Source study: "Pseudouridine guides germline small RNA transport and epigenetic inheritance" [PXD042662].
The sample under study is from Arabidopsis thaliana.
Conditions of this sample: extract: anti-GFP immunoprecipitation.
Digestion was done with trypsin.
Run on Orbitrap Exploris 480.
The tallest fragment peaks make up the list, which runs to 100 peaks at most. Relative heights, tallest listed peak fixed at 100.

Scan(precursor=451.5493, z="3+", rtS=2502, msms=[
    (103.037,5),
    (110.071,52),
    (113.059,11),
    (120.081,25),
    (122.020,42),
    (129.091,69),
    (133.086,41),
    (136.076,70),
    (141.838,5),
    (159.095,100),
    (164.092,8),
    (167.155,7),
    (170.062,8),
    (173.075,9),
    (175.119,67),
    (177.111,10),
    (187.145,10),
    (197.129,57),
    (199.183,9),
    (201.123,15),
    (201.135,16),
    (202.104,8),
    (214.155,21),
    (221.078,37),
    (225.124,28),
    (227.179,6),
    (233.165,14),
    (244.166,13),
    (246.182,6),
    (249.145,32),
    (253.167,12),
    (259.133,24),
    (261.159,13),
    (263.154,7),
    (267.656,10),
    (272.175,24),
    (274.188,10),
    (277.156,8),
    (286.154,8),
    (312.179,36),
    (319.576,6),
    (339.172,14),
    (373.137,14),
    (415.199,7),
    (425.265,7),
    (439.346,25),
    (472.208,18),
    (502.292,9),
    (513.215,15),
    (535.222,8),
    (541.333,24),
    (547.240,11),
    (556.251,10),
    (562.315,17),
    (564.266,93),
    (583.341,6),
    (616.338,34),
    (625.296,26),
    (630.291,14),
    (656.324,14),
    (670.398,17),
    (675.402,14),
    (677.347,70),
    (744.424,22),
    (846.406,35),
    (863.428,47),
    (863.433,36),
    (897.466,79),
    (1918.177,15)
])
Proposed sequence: QLC[Methylthio]VWIDHHR 99%
Mods: methylthio (MMTS) blocking on C3; Calculated monoisotopic mass: 1351.6278 Da; Bond coverage: 7 of 9; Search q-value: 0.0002; Order not shown by the fragments: Q1-L2, C3-V4
Annotated peaks:
- imm H, 110.07
- y1, 175.12
- a2, 214.16
- y3²⁺, 225.12
- y2, 312.18
- y5²⁺, 339.17
- b3-H2O, 373.14
- int(WID), 415.20
- b4-H2O, 472.21
- y4-NH3, 547.24
- y8²⁺, 556.25
- y4, 564.27
- y5, 677.35
- y6-NH3, 846.41
- y6, 863.43